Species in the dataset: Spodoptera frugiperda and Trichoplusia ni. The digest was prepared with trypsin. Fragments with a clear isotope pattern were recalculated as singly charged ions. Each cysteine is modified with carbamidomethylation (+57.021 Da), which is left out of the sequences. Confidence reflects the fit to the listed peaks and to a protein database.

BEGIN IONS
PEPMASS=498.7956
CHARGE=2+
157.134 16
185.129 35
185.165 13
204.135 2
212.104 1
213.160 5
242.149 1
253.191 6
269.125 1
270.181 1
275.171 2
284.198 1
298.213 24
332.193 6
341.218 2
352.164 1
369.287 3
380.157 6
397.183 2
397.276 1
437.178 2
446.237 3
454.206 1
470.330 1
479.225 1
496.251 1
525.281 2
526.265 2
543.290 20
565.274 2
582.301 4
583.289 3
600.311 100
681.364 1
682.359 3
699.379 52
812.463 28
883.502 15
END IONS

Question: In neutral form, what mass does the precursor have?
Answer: 995.577 Da [(m/z − 1.00728) × 2].

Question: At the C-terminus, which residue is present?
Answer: K, lysine.

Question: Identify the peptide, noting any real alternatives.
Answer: LALVGPNGAGK, secure

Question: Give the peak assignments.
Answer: y2 at 204.135 | y3 at 275.171 | y4 at 332.193 | y5 at 446.237 | y6 at 543.290 | y7 at 600.311 | y8 at 699.379 | y9 at 812.463 | y10 at 883.502 | b2 at 185.129 | b3 at 298.213 | y6-NH3 at 526.265 | y7-NH3 at 583.289 | y8-NH3 at 682.359 | a2 at 157.134 | internal LV-CO at 185.165 | internal PN at 212.104 | internal LV at 213.160 | internal GPN at 269.125 | internal LVG at 270.181 | internal ALV at 284.198 | internal ALVG at 341.218 | internal PNGAG at 397.183